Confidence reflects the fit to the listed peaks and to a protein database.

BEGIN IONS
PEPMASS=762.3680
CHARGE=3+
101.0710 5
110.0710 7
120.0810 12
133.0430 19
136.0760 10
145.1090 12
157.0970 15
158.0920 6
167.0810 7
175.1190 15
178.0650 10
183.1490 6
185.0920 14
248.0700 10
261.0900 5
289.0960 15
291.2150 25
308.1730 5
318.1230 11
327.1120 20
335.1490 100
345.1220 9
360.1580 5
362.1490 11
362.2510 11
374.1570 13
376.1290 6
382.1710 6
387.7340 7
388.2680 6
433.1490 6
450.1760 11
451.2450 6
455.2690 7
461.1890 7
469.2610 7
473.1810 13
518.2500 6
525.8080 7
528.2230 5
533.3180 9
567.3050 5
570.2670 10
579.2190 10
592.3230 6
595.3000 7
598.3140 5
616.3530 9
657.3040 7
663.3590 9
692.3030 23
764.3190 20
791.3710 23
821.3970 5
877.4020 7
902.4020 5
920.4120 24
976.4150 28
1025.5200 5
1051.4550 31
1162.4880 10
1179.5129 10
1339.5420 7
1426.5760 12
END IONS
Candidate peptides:
1. [+144.1021]-YFDSFGDLSSASAIM[+15.9949]GNAK[+144.1021]	very likely, 90%
Elemental formula: C95[13C]6H153N23[15N]2O33S | Theoretical neutral mass: 2284.0925 Da | Precursor error: -4.5 ppm | Explained intensity: 18% | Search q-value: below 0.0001 | Precursor neutral mass: 2284.082 Da | Order not fixed by the main ion series: F2-D3, F5-D7, L8-M15, G16-N17
Annotation: 291.22 = y1+, 362.25 = y2+, 533.32 = y4+, 308.17 = b1+, 570.27 = b3+, 657.30 = b4+, 976.42 = b7+, 616.35 = y5-CH4SO+, 120.08 = imm. F, 136.08 = imm. Y, 145.11 = tag ion

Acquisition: Sample source (organism): Mus musculus. Sample conditions: material: sperm; itraq mix: Cmtm4 knockout and wild type. Enzyme: trypsin. The peptides were measured on Q Exactive.